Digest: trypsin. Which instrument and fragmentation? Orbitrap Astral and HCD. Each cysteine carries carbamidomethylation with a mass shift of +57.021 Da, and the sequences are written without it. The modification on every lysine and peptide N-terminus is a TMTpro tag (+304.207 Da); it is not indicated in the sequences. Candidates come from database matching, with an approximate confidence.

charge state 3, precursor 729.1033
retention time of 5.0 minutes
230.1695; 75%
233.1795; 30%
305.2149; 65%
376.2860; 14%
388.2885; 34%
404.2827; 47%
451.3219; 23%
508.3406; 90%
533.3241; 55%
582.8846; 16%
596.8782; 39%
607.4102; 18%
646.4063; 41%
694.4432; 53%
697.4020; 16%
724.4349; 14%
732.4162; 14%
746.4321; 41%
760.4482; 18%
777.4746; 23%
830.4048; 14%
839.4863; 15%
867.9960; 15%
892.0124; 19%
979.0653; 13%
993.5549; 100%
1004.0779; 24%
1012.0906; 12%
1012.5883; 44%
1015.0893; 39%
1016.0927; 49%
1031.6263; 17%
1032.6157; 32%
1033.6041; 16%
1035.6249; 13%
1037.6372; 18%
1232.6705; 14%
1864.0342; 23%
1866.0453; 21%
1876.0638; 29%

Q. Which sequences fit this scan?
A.
1. VELNKPSDSVGK, 99%

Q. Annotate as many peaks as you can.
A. 305.2149: tag ion, 376.2860: a1, 404.2827: b1, 451.3219: y1, 508.3406: y2, 533.3241: b2, 596.8782: b5^2, 607.4102: y3, 646.4063: b3, 694.4432: y4, 732.4162: internal KPSD, 746.4321: b8^2, 760.4482: b4, 839.4863: b10^2, 867.9960: b11^2, 993.5549: y7

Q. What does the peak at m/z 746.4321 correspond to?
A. mz=746.4321; ion=b8^2; description=the first 8 residues (VELNKPSD), charge 2+

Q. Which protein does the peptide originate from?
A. Egl nine homolog 1 (EGLN1, Q9GZT9), residues 412 to 423.

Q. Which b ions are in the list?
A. b1, b2, b3, b4, b5, b8, b10 and b11.

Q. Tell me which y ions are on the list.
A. y1, y2, y3, y4 and y7.